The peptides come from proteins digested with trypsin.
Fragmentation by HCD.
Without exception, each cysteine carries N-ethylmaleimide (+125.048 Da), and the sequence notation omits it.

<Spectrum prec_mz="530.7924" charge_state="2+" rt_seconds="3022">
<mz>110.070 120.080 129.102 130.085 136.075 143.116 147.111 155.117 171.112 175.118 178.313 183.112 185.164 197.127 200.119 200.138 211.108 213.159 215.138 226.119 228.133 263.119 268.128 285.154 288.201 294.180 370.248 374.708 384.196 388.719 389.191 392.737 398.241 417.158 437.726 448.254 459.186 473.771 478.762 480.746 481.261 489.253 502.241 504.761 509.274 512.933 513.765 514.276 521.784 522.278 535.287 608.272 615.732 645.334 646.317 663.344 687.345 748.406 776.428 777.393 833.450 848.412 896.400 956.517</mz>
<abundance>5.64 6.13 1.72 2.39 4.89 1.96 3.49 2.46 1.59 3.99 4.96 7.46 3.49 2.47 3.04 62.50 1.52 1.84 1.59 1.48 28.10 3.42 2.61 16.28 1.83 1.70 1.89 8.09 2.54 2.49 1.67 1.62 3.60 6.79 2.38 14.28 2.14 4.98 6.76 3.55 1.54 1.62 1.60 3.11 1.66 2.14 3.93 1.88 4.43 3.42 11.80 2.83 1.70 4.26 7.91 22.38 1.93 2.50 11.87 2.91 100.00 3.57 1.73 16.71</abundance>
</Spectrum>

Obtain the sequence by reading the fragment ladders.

Precursor record: m/z 530.7924 | charge 2+ | neutral mass 1059.570 Da.

Here is the y series, read from the C-terminus and starting from water plus a proton (19.018):
y1 147.111: +128.093 = K
y2 294.180: +147.069 = F
y4 448.254: +154.074 = a gap (could be G + P, in either order)
y5 535.287: +87.033 = S
y6 663.344: +128.057 = Q
y7 776.428: +113.084 = L/I
y8 833.450: +57.022 = G
The whole peptide (MH+) lies 227.13 above the last y ion, matching a gap (could be A + R, or L/I + N, or Q + V, in either order)

For the b series, read from the N-terminus and start from a proton (1.007):
b2 228.133: +227.126 = a gap (could be A + R, or L/I + N, or Q + V, in either order)
b3 285.154: +57.021 = G
b4 398.241: +113.087 = L/I

Together the steps give [gap 227.126]GLQS[gap 154.074]FK, with each open stretch written as its mass. Any L could be I.

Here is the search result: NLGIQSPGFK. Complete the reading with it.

- NL: calculated 227.127, observed 227.126
- PG: calculated 154.074, observed 154.074
Calculated mass 1059.571 Da; observed 1059.570 Da.

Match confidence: 99%
Identified fragments: 833.450 = y8, 200.138 = a2, 228.133 = b2, 663.344 = y6, 285.154 = b3, 448.254 = y4, 776.428 = y7, 535.287 = y5, 646.317 = y6-NH3, 120.080 = Imm-F, 473.771 = y9^2, 521.784 = precursor-H2O^2, 645.334 = y6-H2O, 398.241 = b4, 147.111 = y1, 522.278 = precursor-NH3^2, 268.128 = b3-NH3, 388.719 = y7^2, 130.085 = y1-NH3, 143.116 = internal LG-CO, 129.102 = y1-H2O, 294.180 = y2, 509.274 = b5-NH3, 171.112 = internal LG, 211.108 = b2-NH3